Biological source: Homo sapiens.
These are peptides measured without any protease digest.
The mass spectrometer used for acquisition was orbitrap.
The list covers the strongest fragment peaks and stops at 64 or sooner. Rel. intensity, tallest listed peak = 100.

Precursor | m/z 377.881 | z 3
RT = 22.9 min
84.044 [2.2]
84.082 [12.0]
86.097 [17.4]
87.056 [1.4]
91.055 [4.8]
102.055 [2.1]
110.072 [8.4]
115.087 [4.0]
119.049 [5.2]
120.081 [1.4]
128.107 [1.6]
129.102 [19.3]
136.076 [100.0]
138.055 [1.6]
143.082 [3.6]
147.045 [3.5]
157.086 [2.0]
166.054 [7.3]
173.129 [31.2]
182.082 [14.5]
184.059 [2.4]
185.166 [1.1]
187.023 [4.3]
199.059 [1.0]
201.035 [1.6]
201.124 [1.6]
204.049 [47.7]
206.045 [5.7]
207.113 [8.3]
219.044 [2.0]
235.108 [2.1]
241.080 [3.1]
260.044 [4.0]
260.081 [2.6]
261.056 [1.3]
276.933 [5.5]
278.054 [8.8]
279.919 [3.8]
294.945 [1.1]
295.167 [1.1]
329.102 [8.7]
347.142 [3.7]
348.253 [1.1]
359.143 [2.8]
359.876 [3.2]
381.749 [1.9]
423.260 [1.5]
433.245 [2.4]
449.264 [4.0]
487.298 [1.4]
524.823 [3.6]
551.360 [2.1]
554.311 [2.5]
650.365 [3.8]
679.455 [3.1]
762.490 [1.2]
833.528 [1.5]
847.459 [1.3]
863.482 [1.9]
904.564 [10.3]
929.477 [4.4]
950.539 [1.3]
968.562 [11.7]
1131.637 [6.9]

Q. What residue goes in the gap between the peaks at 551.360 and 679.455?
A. Subtraction gives 128.095, which matches the residue mass of lysine (K) (128.095).

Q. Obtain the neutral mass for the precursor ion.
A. Result 1130.621 Da; calc: (m/z − 1.00728) × 3.

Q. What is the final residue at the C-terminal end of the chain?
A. Y (tyrosine).

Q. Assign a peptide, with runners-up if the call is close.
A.
1) YAAM[Oxidation]KKKIY, probability 99%

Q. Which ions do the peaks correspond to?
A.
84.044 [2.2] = ?
84.082 [12.0] = immonium K-17
86.097 [17.4] = immonium L/I
87.056 [1.4] = ?
91.055 [4.8] = ?
102.055 [2.1] = ?
110.072 [8.4] = ?
115.087 [4.0] = ?
119.049 [5.2] = ?
120.081 [1.4] = ?
128.107 [1.6] = ?
129.102 [19.3] = ?
136.076 [100.0] = immonium Y
138.055 [1.6] = ?
143.082 [3.6] = ?
147.045 [3.5] = ?
157.086 [2.0] = ?
166.054 [7.3] = ?
173.129 [31.2] = ?
182.082 [14.5] = y1
184.059 [2.4] = ?
185.166 [1.1] = ?
187.023 [4.3] = ?
199.059 [1.0] = ?
201.035 [1.6] = ?
201.124 [1.6] = ?
204.049 [47.7] = ?
206.045 [5.7] = ?
207.113 [8.3] = a2
219.044 [2.0] = ?
235.108 [2.1] = b2
241.080 [3.1] = ?
260.044 [4.0] = ?
260.081 [2.6] = ?
261.056 [1.3] = ?
276.933 [5.5] = ?
278.054 [8.8] = ?
279.919 [3.8] = ?
294.945 [1.1] = ?
295.167 [1.1] = y2
329.102 [8.7] = ?
347.142 [3.7] = ?
348.253 [1.1] = ?
359.143 [2.8] = ?
359.876 [3.2] = ?
381.749 [1.9] = ?
423.260 [1.5] = y3
433.245 [2.4] = ?
449.264 [4.0] = y7^2
487.298 [1.4] = ?
524.823 [3.6] = ?
551.360 [2.1] = y4
554.311 [2.5] = ?
650.365 [3.8] = ?
679.455 [3.1] = y5
762.490 [1.2] = y6-64
833.528 [1.5] = y7-64
847.459 [1.3] = ?
863.482 [1.9] = ?
904.564 [10.3] = y8-64
929.477 [4.4] = ?
950.539 [1.3] = b8
968.562 [11.7] = y8
1131.637 [6.9] = ?